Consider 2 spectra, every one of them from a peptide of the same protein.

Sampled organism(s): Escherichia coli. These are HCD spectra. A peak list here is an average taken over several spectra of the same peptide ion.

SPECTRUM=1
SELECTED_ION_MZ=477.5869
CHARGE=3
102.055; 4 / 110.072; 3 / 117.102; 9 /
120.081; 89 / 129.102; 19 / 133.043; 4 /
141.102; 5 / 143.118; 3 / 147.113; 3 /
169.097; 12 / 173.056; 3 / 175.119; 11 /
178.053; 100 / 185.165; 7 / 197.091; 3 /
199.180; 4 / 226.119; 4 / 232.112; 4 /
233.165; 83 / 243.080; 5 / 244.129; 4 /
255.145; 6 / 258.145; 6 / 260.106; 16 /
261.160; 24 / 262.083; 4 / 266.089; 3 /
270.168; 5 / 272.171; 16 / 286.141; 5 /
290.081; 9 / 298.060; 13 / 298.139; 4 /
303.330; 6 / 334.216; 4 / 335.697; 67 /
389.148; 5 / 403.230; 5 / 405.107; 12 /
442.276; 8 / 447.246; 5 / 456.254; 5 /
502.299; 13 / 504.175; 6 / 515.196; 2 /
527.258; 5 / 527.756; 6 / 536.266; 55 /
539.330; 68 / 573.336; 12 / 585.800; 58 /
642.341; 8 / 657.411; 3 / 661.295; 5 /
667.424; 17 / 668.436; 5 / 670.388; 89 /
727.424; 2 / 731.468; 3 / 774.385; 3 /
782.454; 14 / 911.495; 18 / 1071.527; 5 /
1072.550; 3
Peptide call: FIVC[+57.0215]EDKPGIPR, 0.99
Interpreted peaks:
immonium E	102.06
immonium F	120.08
immonium C(cam)	133.04
y1	175.12
int. VC[+57.0215]-CO	232.11
a2	233.17
int. DK	244.13
y2-NH3	255.15
int. VC[+57.0215]	260.11
b2	261.16
int. C[+57.0215]E-CO	262.08
y5²⁺	270.17
y2	272.17
int. C[+57.0215]E	290.08
y6²⁺	334.22
int. VC[+57.0215]E	389.15
int. C[+57.0215]ED	405.11
y4	442.28
y8-H2O²⁺	447.25
y8²⁺	456.25
int. VC[+57.0215]ED	504.18
y9-H2O²⁺	527.26
y9-NH3²⁺	527.76
y9²⁺	536.27
y5	539.33
y10²⁺	585.80
y11²⁺	642.34
y6	667.42
y6 M+1	668.44
y7	782.45
y8	911.50
y9	1071.53

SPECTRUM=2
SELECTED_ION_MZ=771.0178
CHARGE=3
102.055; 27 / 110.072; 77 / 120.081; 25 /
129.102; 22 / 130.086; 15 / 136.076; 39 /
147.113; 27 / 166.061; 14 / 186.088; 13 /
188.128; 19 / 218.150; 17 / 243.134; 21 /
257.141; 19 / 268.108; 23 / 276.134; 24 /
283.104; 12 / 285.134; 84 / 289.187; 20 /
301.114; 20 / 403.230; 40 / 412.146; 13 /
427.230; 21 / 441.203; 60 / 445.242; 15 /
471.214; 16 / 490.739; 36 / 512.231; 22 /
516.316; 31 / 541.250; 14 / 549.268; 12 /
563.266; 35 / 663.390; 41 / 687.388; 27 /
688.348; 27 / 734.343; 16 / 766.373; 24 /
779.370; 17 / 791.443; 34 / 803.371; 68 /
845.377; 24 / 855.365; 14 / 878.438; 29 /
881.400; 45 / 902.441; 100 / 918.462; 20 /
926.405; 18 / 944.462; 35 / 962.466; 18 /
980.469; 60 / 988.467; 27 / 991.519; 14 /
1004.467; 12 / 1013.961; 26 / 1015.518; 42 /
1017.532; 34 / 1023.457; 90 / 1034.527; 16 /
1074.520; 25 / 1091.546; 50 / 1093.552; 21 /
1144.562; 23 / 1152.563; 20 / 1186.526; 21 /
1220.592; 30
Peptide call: FHWQFLEHYPAAQDC[+57.0215]AYK, 0.99
Interpreted peaks:
immonium E	102.06
immonium H	110.07
immonium F	120.08
y1-H2O	129.10
y1-NH3	130.09
immonium Y	136.08
y1	147.11
a2	257.14
b2	285.13
b3	471.21
y9²⁺	512.23
y4	541.25
b8²⁺	563.27
y7	855.37
y8	926.41
b7	988.47
y16²⁺	1013.96
y9	1023.46
y10	1186.53

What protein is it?
Putative uncharacterized protein YdfE (ydfE, Q47138).

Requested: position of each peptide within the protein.
FHWQFLEHYPAAQDCAYK (40-57), FIVCEDKPGIPR (58-69).

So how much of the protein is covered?
Together they cover 30 out of 306 residues (10%).